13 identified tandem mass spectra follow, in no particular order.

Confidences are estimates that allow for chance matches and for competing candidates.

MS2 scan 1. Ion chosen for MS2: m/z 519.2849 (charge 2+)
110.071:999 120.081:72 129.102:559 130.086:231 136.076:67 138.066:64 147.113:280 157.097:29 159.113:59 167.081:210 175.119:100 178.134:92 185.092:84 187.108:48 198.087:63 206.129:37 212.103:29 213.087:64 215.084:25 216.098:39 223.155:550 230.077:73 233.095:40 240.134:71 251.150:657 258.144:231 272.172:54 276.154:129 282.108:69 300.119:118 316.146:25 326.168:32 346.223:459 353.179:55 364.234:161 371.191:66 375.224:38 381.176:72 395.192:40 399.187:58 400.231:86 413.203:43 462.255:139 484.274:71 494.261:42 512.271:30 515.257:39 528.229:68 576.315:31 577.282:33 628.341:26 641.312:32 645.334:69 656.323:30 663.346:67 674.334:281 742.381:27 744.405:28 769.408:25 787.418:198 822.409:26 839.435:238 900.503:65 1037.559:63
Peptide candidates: {"HLLPDSVEK": "99%"}
Modifications: none
Cleavages seen: 8 of 8
Source protein: Arginine-hydroxylase NDUFAF5, mitochondrial (LOC118280430, A0A9R0DJ64)
Precursor neutral mass: 1036.555 Da
Fragment annotation: 110.071 = H immonium, 129.102 = y(1)-H2O+, 130.086 = y(1)-NH3+, 147.113 = y(1)+, 159.113 = int SV-CO, 185.092 = int PD-CO, 187.108 = int SV, 213.087 = int PD, 223.155 = a(2)+, 251.150 = b(2)+, 258.144 = y(2)-H2O+, 276.154 = y(2)+, 282.108 = int PDS-H2O, 300.119 = int PDS, 326.168 = int LPD, 346.223 = b(3)-H2O+, 364.234 = b(3)+, 375.224 = y(3)+, 399.187 = int PDSV, 413.203 = int LPDS, 462.255 = y(4)+, 528.229 = int PDSVE, 576.315 = b(5)+, 577.282 = y(5)+, 645.334 = b(6)-H2O+, 656.323 = y(6)-H2O+, 663.346 = b(6)+, 674.334 = y(6)+, 744.405 = b(7)-H2O+, 769.408 = y(7)-H2O+, 787.418 = y(7)+, 900.503 = y(8)+, 1037.559 = precursor+

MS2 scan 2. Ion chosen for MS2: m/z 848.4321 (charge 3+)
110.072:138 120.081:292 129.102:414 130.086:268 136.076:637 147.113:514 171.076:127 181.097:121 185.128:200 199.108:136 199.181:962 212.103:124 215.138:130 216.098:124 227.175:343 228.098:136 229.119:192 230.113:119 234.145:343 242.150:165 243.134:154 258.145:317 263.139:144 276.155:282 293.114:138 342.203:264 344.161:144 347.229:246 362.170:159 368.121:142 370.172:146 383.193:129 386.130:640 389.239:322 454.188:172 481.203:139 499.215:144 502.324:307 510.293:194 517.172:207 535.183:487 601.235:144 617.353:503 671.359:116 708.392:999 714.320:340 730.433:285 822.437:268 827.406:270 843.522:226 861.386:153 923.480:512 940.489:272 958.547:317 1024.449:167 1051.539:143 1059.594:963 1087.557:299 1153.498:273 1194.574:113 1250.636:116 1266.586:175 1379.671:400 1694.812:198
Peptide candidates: {"LLDGYQHLFYELQTNPTYLSK": "99%"}
Modifications: none
Cleavages seen: 14 of 20
Precursor neutral mass: 2542.274 Da
Fragment annotation: 110.072 = H immonium, 120.081 = F immonium, 129.102 = y(1)-H2O+, 130.086 = y(1)-NH3+, 136.076 = Y immonium, 147.113 = y(1)+, 181.097 = int PT-H2O, 199.108 = int PT, 199.181 = a(2)+, 212.103 = int NP, 215.138 = int EL-CO, 216.098 = int TN, 227.175 = b(2)+, 229.119 = int LD, 230.113 = int QT, 234.145 = y(2)+, 242.150 = int LQ, 243.134 = int EL, 293.114 = int YE, 342.203 = b(3)+, 344.161 = int PTY-H2O, 347.229 = y(3)+, 362.170 = int PTY, 510.293 = y(4)+, 708.392 = y(6)+, 822.437 = y(7)+, 827.406 = b(7)+, 923.480 = y(8)+, 940.489 = b(8)+, 1051.539 = y(9)+, 1087.557 = b(9)+, 1379.671 = b(11)+

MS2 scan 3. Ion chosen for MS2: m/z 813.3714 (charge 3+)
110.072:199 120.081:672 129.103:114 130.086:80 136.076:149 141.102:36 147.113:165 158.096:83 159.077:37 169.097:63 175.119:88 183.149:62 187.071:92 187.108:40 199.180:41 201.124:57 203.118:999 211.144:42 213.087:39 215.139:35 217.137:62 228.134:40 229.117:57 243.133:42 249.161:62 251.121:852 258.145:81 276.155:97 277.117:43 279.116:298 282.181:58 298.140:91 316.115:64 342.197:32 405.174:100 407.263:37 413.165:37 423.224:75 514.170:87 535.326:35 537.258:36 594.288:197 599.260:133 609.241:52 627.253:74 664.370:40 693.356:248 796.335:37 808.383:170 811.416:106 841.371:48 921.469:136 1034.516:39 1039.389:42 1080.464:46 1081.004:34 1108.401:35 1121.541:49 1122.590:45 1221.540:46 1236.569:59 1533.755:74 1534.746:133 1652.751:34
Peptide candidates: {"FMIDC[+57.0215]THPAEDSILDVGNFEK": "99%"}
Modifications: carbamidomethylation on C5
Cleavages seen: 9 of 20
Source protein: Large ribosomal subunit protein eL22 (LOC118264645, Q962T6)
Precursor neutral mass: 2437.092 Da
Fragment annotation: 110.072 = H immonium, 120.081 = F immonium, 129.103 = y(1)-H2O+, 130.086 = y(1)-NH3+, 141.102 = int PA-CO, 147.113 = y(1)+, 169.097 = int PA, 201.124 = int SI, 229.117 = int ID, 251.121 = a(2)+, 258.145 = y(2)-H2O+, 276.155 = y(2)+, 277.117 = int FE, 279.116 = b(2)+, 298.140 = int PAE, 316.115 = int AED, 413.165 = int PAED, 423.224 = y(3)+, 514.170 = int DC[+57.0215]TH, 594.288 = y(5)+, 693.356 = y(6)+, 808.383 = y(7)+, 921.469 = y(8)+, 1533.755 = y(14)+, 1534.746 = y(14)+ isotope

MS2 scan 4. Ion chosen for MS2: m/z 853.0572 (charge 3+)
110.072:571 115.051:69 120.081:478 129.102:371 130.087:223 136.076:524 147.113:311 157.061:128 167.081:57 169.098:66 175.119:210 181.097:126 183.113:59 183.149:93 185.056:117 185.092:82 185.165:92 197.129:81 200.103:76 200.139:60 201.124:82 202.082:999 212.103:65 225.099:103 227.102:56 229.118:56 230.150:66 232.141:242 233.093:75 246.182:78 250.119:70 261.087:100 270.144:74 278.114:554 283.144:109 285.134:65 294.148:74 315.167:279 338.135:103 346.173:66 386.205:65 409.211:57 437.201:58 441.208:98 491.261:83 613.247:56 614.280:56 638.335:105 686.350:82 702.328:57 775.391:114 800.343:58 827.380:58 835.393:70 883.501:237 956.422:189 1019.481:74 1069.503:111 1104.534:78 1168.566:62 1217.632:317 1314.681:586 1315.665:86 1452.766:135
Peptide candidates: {"SNIAFSHNQDQFSLEHFNFM[+15.9949]K": "90%"}
Modifications: oxidation on M20
Cleavages seen: 6 of 20
Precursor neutral mass: 2556.150 Da
Fragment annotation: 110.072 = H immonium, 120.081 = F immonium, 129.102 = y(1)-H2O+, 130.087 = y(1)-NH3+, 147.113 = y(1)+, 185.056 = b(2)-NH3+, 202.082 = b(2)+, 230.150 = y(2)-CH4SO+, 294.148 = y(2)+, 315.167 = b(3)+, 386.205 = b(4)+, 491.261 = y(4)-CH4SO+, 638.335 = y(5)-CH4SO+, 702.328 = y(5)+, 775.391 = y(6)-CH4SO+

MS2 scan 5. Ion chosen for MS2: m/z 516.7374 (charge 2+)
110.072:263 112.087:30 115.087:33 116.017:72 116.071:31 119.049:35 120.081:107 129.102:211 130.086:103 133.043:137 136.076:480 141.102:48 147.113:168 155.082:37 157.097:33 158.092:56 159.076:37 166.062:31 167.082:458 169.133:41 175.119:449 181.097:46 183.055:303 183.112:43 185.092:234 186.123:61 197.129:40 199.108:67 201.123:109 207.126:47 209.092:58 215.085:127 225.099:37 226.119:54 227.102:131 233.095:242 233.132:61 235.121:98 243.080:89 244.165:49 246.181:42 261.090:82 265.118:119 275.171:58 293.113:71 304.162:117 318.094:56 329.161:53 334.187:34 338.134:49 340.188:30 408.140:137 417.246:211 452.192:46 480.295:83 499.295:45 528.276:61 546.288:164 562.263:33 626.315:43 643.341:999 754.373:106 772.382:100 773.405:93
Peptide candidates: {"EMEPELER": "99%"}
Modifications: none
Cleavages seen: 6 of 7
Precursor neutral mass: 1031.460 Da
Fragment annotation: 112.087 = R-NH3 immonium, 158.092 = y(1)-NH3+, 175.119 = y(1)+, 233.095 = a(2)+, 243.080 = b(2)-H2O+, 261.090 = b(2)+, 304.162 = y(2)+, 340.188 = int PEL, 417.246 = y(3)+, 528.276 = y(4)-H2O+, 546.288 = y(4)+, 626.315 = y(5)-NH3+, 643.341 = y(5)+, 754.373 = y(6)-H2O+, 772.382 = y(6)+

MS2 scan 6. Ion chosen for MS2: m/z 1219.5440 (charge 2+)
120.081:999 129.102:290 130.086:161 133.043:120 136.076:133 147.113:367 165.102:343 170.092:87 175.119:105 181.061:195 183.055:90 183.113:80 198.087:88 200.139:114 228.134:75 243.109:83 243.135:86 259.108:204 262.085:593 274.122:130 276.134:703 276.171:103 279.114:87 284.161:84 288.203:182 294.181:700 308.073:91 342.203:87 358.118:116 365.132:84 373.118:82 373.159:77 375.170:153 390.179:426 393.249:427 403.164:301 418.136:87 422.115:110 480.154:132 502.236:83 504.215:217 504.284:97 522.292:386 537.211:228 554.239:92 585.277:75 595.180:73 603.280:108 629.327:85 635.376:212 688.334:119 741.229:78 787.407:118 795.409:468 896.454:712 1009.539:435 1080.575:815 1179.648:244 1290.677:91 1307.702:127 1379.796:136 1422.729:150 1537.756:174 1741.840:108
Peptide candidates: {"FQNM[+15.9949]C[+57.0215]GFDDQVALTC[+57.0215]LEVFK": "99%"}
Modifications: oxidation on M4, carbamidomethylation on C5 and carbamidomethylation on C15
Cleavages seen: 17 of 19
Precursor neutral mass: 2437.073 Da
Fragment annotation: 120.081 = F immonium, 129.102 = y(1)-H2O+, 130.086 = y(1)-NH3+, 133.043 = C(cam) immonium, 147.113 = y(1)+, 200.139 = int QV-CO, 228.134 = int QV, 243.109 = int QN, 243.135 = int LE, 259.108 = b(2)-NH3+, 262.085 = int NM[+15.9949], 274.122 = int C[+57.0215]L, 276.134 = b(2)+, 276.171 = y(2)-H2O+, 294.181 = y(2)+, 308.073 = int M[+15.9949]C[+57.0215], 342.203 = int LEV, 375.170 = int LTC[+57.0215], 390.179 = b(3)+, 393.249 = y(3)+, 403.164 = int C[+57.0215]LE, 422.115 = int NM[+15.9949]C[+57.0215], 480.154 = int C[+57.0215]GFD, 502.236 = int C[+57.0215]LEV, 504.215 = int TC[+57.0215]LE, 504.284 = y(4)-H2O+, 522.292 = y(4)+, 537.211 = b(4)+, 635.376 = y(5)+, 795.409 = y(6)+, 896.454 = y(7)+, 1009.539 = y(8)+, 1080.575 = y(9)+, 1179.648 = y(10)+, 1290.677 = y(11)-NH3+, 1307.702 = y(11)+, 1422.729 = y(12)+, 1537.756 = y(13)+, 1741.840 = y(15)+

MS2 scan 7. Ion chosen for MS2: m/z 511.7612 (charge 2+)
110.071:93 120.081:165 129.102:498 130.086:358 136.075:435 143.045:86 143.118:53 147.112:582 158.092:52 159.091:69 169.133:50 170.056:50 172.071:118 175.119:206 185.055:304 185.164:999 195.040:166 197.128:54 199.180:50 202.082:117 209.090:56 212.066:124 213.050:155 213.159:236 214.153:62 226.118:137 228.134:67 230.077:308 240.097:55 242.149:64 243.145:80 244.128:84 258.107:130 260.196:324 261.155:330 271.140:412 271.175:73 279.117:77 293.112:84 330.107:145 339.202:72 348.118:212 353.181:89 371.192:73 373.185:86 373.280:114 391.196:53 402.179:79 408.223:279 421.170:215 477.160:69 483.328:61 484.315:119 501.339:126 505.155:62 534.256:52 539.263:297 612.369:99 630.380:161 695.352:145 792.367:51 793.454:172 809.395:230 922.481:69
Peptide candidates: {"DNYEQILK": "99%"}
Modifications: none
Cleavages seen: 6 of 7
Precursor neutral mass: 1021.508 Da
Fragment annotation: 129.102 = y(1)-H2O+, 130.086 = y(1)-NH3+, 136.075 = Y immonium, 147.112 = y(1)+, 202.082 = a(2)+, 212.066 = b(2)-H2O+, 213.050 = b(2)-NH3+, 230.077 = b(2)+, 260.196 = y(2)+, 353.181 = int EQI-H2O, 371.192 = int EQI, 373.280 = y(3)+, 421.170 = int YEQ, 483.328 = y(4)-H2O+, 484.315 = y(4)-NH3+, 501.339 = y(4)+, 505.155 = b(4)-NH3+, 534.256 = int YEQI, 612.369 = y(5)-H2O+, 630.380 = y(5)+

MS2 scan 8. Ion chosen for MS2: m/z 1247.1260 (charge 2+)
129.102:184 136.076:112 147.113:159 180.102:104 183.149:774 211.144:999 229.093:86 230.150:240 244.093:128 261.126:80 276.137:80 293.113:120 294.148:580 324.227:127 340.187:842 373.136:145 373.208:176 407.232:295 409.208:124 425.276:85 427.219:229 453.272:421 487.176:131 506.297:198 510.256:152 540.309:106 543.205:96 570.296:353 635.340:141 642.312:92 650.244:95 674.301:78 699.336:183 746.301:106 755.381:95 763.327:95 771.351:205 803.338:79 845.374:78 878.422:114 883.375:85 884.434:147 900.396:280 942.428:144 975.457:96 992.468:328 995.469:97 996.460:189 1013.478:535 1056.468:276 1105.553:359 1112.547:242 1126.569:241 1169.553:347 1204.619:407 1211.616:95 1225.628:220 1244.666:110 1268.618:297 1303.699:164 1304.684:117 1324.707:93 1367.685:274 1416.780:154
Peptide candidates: {"IPIESTNEEIVVINNEEYIM[+15.9949]K": "99%"}
Modifications: oxidation on M20
Cleavages seen: 16 of 20
Precursor neutral mass: 2492.237 Da
Fragment annotation: 129.102 = y(1)-H2O+, 136.076 = Y immonium, 147.113 = y(1)+, 183.149 = a(2)+, 211.144 = b(2)+, 229.093 = int NN, 230.150 = y(2)-CH4SO+, 244.093 = int NE, 261.126 = int IM[+15.9949], 276.137 = y(2)-H2O+, 293.113 = int EY, 294.148 = y(2)+, 324.227 = b(3)+, 340.187 = int PIE, 373.136 = int NEE, 407.232 = y(3)+, 425.276 = a(4)+, 427.219 = int PIES, 453.272 = b(4)+, 487.176 = int NNEE, 506.297 = y(4)-CH4SO+, 540.309 = b(5)+, 570.296 = y(4)+, 635.340 = y(5)-CH4SO+, 642.312 = int PIESTN, 699.336 = y(5)+, 878.422 = y(7)-CH4SO+, 884.434 = b(8)+, 942.428 = y(7)+, 992.468 = y(8)-CH4SO+, 995.469 = b(9)-H2O+, 996.460 = b(9)-NH3+, 1013.478 = b(9)+, 1056.468 = y(8)+, 1105.553 = y(9)-CH4SO+, 1126.569 = b(10)+, 1169.553 = y(9)+, 1204.619 = y(10)-CH4SO+, 1225.628 = b(11)+, 1268.618 = y(10)+, 1324.707 = b(12)+, 1367.685 = y(11)+, 1416.780 = y(12)-CH4SO+

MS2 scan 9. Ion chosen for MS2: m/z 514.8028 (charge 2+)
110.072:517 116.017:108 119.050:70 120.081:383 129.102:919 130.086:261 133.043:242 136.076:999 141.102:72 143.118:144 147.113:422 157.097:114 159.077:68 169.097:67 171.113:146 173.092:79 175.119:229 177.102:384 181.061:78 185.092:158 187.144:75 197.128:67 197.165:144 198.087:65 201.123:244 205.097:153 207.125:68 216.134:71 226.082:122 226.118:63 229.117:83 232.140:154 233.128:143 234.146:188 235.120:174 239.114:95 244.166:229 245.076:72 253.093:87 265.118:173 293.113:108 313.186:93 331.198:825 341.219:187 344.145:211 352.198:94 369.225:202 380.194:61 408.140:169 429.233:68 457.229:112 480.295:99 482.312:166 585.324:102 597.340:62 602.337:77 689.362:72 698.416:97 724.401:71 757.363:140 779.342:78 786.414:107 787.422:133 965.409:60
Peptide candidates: {"KIDDIIPSK": "99%"}
Modifications: none
Cleavages seen: 5 of 8
Precursor neutral mass: 1027.591 Da
Fragment annotation: 129.102 = y(1)-H2O+, 130.086 = y(1)-NH3+, 147.113 = y(1)+, 216.134 = y(2)-H2O+, 234.146 = y(2)+, 313.186 = y(3)-H2O+, 331.198 = y(3)+, 585.324 = b(5)+, 698.416 = b(6)+, 787.422 = y(7)+

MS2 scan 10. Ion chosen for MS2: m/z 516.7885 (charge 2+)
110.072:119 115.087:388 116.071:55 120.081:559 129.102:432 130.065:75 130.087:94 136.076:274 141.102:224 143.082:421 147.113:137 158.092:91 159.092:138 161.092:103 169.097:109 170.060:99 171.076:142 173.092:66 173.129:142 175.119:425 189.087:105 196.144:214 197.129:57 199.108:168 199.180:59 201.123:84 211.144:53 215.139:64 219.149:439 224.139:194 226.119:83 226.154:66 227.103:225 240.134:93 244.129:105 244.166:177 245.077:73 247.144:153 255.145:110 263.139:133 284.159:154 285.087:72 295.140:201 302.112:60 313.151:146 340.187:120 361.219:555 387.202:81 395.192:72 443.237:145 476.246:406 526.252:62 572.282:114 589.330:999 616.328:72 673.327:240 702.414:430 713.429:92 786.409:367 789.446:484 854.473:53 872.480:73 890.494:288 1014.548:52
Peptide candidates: {"AATSILDSVR": "99%"}
Modifications: none
Cleavages seen: 7 of 9
Precursor neutral mass: 1031.562 Da
Fragment annotation: 115.087 = a(2)+, 143.082 = b(2)+, 158.092 = y(1)-NH3+, 161.092 = int TS-CO, 171.076 = int TS-H2O, 173.092 = int AT, 173.129 = int SI-CO, 175.119 = y(1)+, 189.087 = int TS, 201.123 = int SI, 226.119 = b(3)-H2O+, 244.129 = b(3)+, 313.151 = b(4)-H2O+, 361.219 = y(3)+, 476.246 = y(4)+, 589.330 = y(5)+, 702.414 = y(6)+, 789.446 = y(7)+, 872.480 = y(8)-H2O+, 890.494 = y(8)+

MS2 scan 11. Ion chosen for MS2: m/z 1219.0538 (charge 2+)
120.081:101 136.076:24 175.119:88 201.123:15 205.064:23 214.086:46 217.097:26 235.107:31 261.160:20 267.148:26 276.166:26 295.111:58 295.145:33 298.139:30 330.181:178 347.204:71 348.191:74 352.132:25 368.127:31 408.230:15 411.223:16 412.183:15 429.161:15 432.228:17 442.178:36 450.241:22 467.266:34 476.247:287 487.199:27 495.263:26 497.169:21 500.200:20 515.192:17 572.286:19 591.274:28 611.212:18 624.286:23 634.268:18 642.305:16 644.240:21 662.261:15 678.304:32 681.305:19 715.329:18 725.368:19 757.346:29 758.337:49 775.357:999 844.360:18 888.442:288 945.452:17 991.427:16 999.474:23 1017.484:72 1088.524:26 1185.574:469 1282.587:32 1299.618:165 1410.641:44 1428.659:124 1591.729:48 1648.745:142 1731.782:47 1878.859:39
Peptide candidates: {"FSLFFM[+15.9949]GYENPAEIPSDEATR": "99%"}
Modifications: oxidation on M6
Cleavages seen: 18 of 20
Source protein: Lactoylglutathione lyase (SFRICE_010137, A0A2H1VUV9)
Precursor neutral mass: 2436.093 Da
Fragment annotation: 120.081 = F immonium, 136.076 = Y immonium, 175.119 = y(1)+, 201.123 = int SL, 205.064 = int M[+15.9949]G, 217.097 = b(2)-H2O+, 235.107 = b(2)+, 261.160 = int LF, 267.148 = int FF-CO, 276.166 = y(2)+, 295.111 = int FM[+15.9949], 295.145 = int FF, 298.139 = int PAE, 330.181 = b(3)-H2O+, 347.204 = y(3)+, 348.191 = b(3)+, 352.132 = int FM[+15.9949]G, 368.127 = int M[+15.9949]GY, 408.230 = int LFF, 411.223 = int PAEI, 412.183 = int ENPA, 429.161 = int PSDE, 442.178 = int FFM[+15.9949], 467.266 = a(4)+, 476.247 = y(4)+, 495.263 = b(4)+, 497.169 = int M[+15.9949]GYE, 500.200 = int PSDEA, 515.192 = int FM[+15.9949]GY, 591.274 = y(5)+, 678.304 = y(6)+, 725.368 = b(6)-CH4SO+, 757.346 = y(7)-H2O+, 758.337 = y(7)-NH3+, 775.357 = y(7)+, 888.442 = y(8)+, 945.452 = b(8)-CH4SO+, 999.474 = y(9)-H2O+, 1017.484 = y(9)+, 1088.524 = y(10)+, 1185.574 = y(11)+, 1282.587 = y(12)-NH3+, 1299.618 = y(12)+, 1410.641 = y(13)-H2O+, 1428.659 = y(13)+, 1591.729 = y(14)+, 1648.745 = y(15)+, 1731.782 = y(16)-CH4SO+, 1878.859 = y(17)-CH4SO+

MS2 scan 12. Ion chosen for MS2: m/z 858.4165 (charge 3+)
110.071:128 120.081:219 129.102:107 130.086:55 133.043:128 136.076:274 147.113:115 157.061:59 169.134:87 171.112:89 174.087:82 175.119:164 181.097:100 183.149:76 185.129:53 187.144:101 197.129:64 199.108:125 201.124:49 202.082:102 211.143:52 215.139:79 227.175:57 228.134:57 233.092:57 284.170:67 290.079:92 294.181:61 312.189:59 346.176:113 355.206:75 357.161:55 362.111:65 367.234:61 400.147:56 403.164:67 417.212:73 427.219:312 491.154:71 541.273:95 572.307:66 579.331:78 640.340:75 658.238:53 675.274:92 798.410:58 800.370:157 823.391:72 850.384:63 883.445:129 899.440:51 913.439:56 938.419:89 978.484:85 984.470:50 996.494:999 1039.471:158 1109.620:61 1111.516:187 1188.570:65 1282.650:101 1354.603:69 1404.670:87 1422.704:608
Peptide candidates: {"NSC[+57.0215]ELAIYSLPTLDPVC[+57.0215]VGEAHK": "99%"}
Modifications: carbamidomethylation on C3 and carbamidomethylation on C17
Cleavages seen: 14 of 22
Precursor neutral mass: 2572.228 Da
Fragment annotation: 110.071 = H immonium, 129.102 = y(1)-H2O+, 130.086 = y(1)-NH3+, 133.043 = C(cam) immonium, 136.076 = Y immonium, 147.113 = y(1)+, 169.134 = int PV-CO, 171.112 = int PT-CO, 174.087 = a(2)+, 181.097 = int PT-H2O, 183.149 = int LP-CO, 185.129 = int LA, 187.144 = int TL-CO, 197.129 = int PV, 199.108 = int PT, 201.124 = int SL, 202.082 = b(2)+, 211.143 = int LP, 215.139 = int TL, 284.170 = y(2)+, 290.079 = int C[+57.0215]E, 294.181 = int LPT-H2O, 312.189 = int LPT, 355.206 = y(3)+, 357.161 = int PVC[+57.0215], 362.111 = b(3)+, 403.164 = int C[+57.0215]EL, 427.219 = int PTLD, 491.154 = b(4)+, 541.273 = y(5)+, 640.340 = y(6)+, 675.274 = b(6)+, 800.370 = y(7)+, 899.440 = y(8)+, 978.484 = y(9)-H2O+, 996.494 = y(9)+, 1111.516 = y(10)+, 1422.704 = y(13)+

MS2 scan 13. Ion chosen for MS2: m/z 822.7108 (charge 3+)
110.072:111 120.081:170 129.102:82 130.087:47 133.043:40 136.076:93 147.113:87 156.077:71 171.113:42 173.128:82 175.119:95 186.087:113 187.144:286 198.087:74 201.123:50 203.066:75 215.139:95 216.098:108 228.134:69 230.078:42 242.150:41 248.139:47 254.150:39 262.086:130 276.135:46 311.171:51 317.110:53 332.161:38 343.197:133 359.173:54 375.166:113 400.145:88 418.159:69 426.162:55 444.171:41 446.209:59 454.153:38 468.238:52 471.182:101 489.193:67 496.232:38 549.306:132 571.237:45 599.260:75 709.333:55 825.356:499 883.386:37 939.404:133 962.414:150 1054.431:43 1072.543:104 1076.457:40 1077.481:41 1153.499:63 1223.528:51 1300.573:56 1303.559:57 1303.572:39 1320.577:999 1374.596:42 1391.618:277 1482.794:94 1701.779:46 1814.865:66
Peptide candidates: {"SDNTAVLNM[+15.9949]LAPFNHPETYC[+57.0215]R": "99%"}
Modifications: oxidation on M9 and carbamidomethylation on C20
Cleavages seen: 12 of 20
Source protein: hydroxymethylbilane synthase (SFRICE_007553, A0A2H1WSS2)
Precursor neutral mass: 2465.111 Da
Fragment annotation: 110.072 = H immonium, 120.081 = F immonium, 133.043 = C(cam) immonium, 136.076 = Y immonium, 171.113 = int AV, 175.119 = y(1)+, 198.087 = int NT-H2O, 203.066 = b(2)+, 216.098 = int NT, 228.134 = int LN, 230.078 = int DN, 262.086 = int NM[+15.9949], 317.110 = b(3)+, 332.161 = int M[+15.9949]LA, 359.173 = int PFN, 375.166 = int LNM[+15.9949], 400.145 = b(4)-H2O+, 418.159 = b(4)+, 446.209 = int NM[+15.9949]LA, 471.182 = b(5)-H2O+, 489.193 = b(5)+, 496.232 = int PFNH, 571.237 = b(6)-NH3+, 599.260 = y(4)+, 825.356 = y(6)+, 883.386 = y(14)++, 1076.457 = y(8)+, 1223.528 = y(9)+, 1303.559 = y(10)-NH3+, 1320.577 = y(10)+, 1374.596 = y(11)-NH3+, 1391.618 = y(11)+, 1701.779 = y(14)-CH4SO+, 1814.865 = y(15)-CH4SO+

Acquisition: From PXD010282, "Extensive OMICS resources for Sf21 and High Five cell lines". Species in the dataset: Spodoptera frugiperda and Trichoplusia ni. Protease: trypsin. Fragment m/z values are singly charged equivalents where a charge could be assigned, and as recorded otherwise.